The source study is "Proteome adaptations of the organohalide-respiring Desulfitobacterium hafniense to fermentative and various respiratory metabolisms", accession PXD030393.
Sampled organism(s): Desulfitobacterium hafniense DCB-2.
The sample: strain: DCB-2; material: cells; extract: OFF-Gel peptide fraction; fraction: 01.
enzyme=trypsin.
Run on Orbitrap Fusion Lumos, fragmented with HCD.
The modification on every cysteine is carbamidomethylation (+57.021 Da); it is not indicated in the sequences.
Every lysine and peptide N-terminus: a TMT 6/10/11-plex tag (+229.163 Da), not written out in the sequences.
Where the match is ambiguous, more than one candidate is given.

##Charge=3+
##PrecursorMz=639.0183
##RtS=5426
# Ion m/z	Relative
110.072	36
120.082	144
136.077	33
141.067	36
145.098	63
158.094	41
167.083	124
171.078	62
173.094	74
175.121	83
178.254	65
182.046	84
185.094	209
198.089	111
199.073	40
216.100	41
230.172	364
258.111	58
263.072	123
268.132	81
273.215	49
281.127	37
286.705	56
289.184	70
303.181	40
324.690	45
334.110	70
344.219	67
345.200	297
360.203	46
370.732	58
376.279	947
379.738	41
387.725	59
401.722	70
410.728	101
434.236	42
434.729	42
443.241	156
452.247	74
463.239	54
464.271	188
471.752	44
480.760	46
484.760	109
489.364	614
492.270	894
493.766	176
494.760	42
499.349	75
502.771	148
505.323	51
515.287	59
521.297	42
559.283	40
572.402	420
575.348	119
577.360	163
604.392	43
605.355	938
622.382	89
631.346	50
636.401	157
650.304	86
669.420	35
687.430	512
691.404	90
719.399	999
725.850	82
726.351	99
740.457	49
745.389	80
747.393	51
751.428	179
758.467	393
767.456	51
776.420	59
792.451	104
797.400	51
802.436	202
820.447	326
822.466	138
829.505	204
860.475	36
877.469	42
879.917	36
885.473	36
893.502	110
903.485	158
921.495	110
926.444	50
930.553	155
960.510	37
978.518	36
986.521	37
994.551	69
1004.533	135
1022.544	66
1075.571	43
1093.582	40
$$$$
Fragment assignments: 120.082: F immonium | 145.098: internal TA-CO | 173.094: internal TA | 198.089: internal NT-H2O | 216.100: internal NT | 230.172: tag ion | 258.111: internal AAD | 263.072: internal DM(ox) | 334.110: internal ADM(ox) | 345.200: b1 | 376.279: y1 | 464.271: a2 | 489.364: y2 | 492.270: b2 | 572.402: y3-CH4SO | 577.360: a3 | 605.355: b3 | 636.401: y3 | 687.430: y4-CH4SO | 691.404: a4 | 719.399: b4 | 751.428: y4 | 758.467: y5-CH4SO | 792.451: a5 | 802.436: b5-H2O | 820.447: b5 | 822.466: y5 | 829.505: y6-CH4SO | 893.502: y6 | 903.485: b6-H2O | 921.495: b6 | 930.553: y7-CH4SO | 994.551: y7 | 1004.533: b7-H2O | 1022.544: b7 | 1075.571: b8-H2O | 1093.582: b8
Suggested sequence: DFINTTTAADM(ox)LK
Confidence: 99%
PTMs: oxidation on M11; Formula: C78[13C]8H141N17[15N]2O27S; Mass error: +8.2 ppm; Matched intensity: 70%; Cleavages seen: 12 of 12; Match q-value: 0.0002; Protein's organism: Desulfitobacterium hafniense; Measured neutral mass: 1914.033 Da